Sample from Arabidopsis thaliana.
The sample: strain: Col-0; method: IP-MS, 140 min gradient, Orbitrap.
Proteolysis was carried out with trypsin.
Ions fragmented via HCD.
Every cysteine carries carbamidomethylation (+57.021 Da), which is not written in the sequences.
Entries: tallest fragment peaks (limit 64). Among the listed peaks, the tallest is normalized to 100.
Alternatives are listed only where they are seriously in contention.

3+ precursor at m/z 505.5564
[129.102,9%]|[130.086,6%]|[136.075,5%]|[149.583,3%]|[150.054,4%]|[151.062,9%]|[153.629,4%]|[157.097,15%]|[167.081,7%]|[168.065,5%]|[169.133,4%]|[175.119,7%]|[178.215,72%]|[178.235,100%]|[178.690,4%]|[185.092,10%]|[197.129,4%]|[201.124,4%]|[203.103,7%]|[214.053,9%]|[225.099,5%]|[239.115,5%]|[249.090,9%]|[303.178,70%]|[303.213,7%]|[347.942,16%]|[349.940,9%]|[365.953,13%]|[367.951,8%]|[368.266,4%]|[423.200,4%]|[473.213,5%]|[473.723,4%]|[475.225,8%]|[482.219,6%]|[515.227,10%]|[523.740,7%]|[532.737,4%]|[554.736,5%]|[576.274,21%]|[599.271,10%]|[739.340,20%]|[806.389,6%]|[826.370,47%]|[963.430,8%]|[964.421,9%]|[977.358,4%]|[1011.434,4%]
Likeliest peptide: TM[Oxidation]TTTHSYTGDQR [high, 99%]
Matched intensity: 37% | Cleavages seen: 9 of 12 | Termini: one end was not made by the enzyme | Residues the ladder does not order: T1-M2, G10-D11
Interpreted peaks: 303.178 is y2, 826.370 is y7, 576.274 is y5, 739.340 is y6, 185.092 is b2-CH4SO, 249.090 is b2, 963.430 is y8, 475.225 is y4, 523.740 is y9-H2O 2+, 175.119 is y1, 482.219 is y8 2+, 136.075 is Y immonium, 473.213 is y8-H2O 2+, 532.737 is y9 2+